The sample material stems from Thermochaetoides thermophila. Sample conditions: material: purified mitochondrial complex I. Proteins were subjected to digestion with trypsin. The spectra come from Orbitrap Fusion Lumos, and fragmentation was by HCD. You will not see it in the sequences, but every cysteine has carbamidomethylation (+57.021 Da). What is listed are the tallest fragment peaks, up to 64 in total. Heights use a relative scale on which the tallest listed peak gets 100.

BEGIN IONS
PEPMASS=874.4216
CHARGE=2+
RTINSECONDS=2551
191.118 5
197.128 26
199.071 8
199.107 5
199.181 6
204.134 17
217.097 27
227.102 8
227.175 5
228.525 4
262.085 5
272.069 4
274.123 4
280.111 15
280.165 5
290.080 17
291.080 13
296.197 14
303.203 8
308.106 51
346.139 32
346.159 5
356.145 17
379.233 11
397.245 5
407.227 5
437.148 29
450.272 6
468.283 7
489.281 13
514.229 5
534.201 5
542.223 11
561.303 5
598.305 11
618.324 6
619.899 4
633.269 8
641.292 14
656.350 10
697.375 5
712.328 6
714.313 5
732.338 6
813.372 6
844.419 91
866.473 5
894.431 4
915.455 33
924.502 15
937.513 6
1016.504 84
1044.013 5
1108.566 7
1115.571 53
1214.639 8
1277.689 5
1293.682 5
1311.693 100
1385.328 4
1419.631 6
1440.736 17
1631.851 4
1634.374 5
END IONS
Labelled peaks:
m/z 197.13: internal-PV
m/z 199.11: internal-EP-CO
m/z 204.13: y2
m/z 227.10: internal-EP
m/z 262.09: internal-CE-CO
m/z 272.07: internal-CE-H2O
m/z 280.11: a2
m/z 290.08: internal-CE
m/z 296.20: internal-PVV
m/z 303.20: y3
m/z 308.11: b2
m/z 356.15: internal-PEE
m/z 397.25: internal-PVVT
m/z 437.15: b3
m/z 468.28: internal-PVVTA
m/z 489.28: y4
m/z 534.20: b4
m/z 542.22: internal-PEEW
m/z 618.32: y5
m/z 633.27: b5
m/z 641.29: internal-PEEWV
m/z 656.35: y12^2
m/z 732.34: b6
m/z 844.42: y7
m/z 915.46: y8
m/z 1016.50: y9
m/z 1115.57: y10
m/z 1214.64: y11
m/z 1293.68: y12-H2O
m/z 1311.69: y12
m/z 1440.74: y13
Best hit: FCEPVVTAPEEWVGK, 99%
Modified residues: only the fixed ones | Calculated mass: 1746.8287 Da | Protein: Copper acquisition factor BIM1-like domain-containing protein (CTHT_0039950, G0S8Q3) | Protein positions: 108-122 | Taxon: Chaetomium thermophilum | Stretches of unproven order: F1-C2, P9-E10, G14-K15